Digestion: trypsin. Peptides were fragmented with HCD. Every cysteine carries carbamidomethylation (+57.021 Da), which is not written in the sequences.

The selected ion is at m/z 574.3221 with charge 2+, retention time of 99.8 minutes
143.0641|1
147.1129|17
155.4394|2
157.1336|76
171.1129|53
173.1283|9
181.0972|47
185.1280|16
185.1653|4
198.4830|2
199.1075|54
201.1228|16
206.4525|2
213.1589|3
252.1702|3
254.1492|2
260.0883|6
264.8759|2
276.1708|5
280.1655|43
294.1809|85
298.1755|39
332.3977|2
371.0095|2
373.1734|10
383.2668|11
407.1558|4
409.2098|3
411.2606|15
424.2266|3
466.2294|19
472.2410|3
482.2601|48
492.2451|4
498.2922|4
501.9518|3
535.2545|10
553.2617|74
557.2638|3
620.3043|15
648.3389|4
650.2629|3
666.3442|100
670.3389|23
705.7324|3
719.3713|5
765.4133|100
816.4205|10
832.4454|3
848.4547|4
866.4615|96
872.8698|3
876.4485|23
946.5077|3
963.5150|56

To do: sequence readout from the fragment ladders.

Precursor (2+) at m/z 574.3221: neutral mass 1146.630 Da.

y series read C-terminus first; origin at water plus a proton (19.018):
y1 147.1129: +128.0951 = K
y2 294.1809: +147.0680 = F
y3 409.2098: +115.0289 = D
y4 466.2294: +57.0196 = G
y5 553.2617: +87.0323 = S
y6 666.3442: +113.0825 = L/I
y7 765.4133: +99.0691 = V
y8 866.4615: +101.0482 = T
y9 963.5150: +97.0535 = P
From the last y ion to the whole peptide (MH+): 184.12 = perhaps A + L/I (order unknown)

Reading, N- to C-terminus: [184.12]PTVLSGDFK (unresolved stretches are given as masses). Read L as L or I.

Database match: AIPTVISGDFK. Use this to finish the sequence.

Gap 184.12 -> AI (184.121)
Calculated mass 1146.628 Da; observed 1146.630 Da.

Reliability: 99%
Matched peaks: y1 at 147.1129; a2 at 157.1336; int. PT-CO at 171.1129; int. TV-CO at 173.1283; int. PT-H2O at 181.0972; b2 at 185.1280; int. VI-CO at 185.1653; int. PT at 199.1075; int. TV at 201.1228; int. VI at 213.1589; int. SGD at 260.0883; y2-H2O at 276.1708; int. PTV-H2O at 280.1655; y2 at 294.1809; int. PTV at 298.1755; int. ISGD at 373.1734; int. SGDF at 407.1558; y3 at 409.2098; int. IPTV at 411.2606; y4 at 466.2294; y9^2 at 482.2601; int. PTVIS at 498.2922; y5-H2O at 535.2545; y5 at 553.2617; y6-H2O at 648.3389; y6 at 666.3442; y7 at 765.4133; y8-H2O at 848.4547; y8 at 866.4615; y9 at 963.5150